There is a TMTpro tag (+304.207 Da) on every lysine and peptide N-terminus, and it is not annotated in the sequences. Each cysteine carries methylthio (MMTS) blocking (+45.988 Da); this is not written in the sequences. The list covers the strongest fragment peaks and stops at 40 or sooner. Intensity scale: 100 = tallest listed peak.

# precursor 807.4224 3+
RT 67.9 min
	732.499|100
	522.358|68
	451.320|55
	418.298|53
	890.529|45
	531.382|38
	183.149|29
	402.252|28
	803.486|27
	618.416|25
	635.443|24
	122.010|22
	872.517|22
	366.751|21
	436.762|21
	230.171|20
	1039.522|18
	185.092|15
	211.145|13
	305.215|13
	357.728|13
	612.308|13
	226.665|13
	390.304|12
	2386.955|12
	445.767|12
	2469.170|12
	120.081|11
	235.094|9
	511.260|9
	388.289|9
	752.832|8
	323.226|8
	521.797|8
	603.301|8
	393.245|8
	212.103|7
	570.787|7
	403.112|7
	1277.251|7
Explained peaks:
| m/z | ion |
|---|---|
| 451.32 | y1 |
| 522.36 | y2 |
| 635.44 | y3 |
| 732.50 | y4 |
| 366.75 | y4++ |
| 418.30 | b1 |
| 531.38 | b2 |
| 618.42 | b3 |
| 890.53 | b6 |
| 1039.52 | b7 |
| 872.52 | b6-H2O |
| 390.30 | a1 |
| 183.15 | internal PL-CO |
| 211.15 | internal PL |
| 305.22 | whole tag |
Match: IISNASCTTNCLAPLAK
P(correct): 99%
Molecular formula: C90[13C]14H180N22[15N]4O30S4
Theoretical neutral mass: 2419.2593 Da
Backbone bonds with an ion: 9 of 16
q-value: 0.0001
Species: Homo sapiens
Measured neutral mass: 2419.245 Da

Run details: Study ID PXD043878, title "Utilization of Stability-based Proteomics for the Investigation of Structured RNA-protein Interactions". Material from Homo sapiens was analysed. Sample conditions: strain: LNCaP; material: nuclear lysate. The protease used was trypsin. Instrument: Orbitrap Exploris 480 (fragmentation by HCD).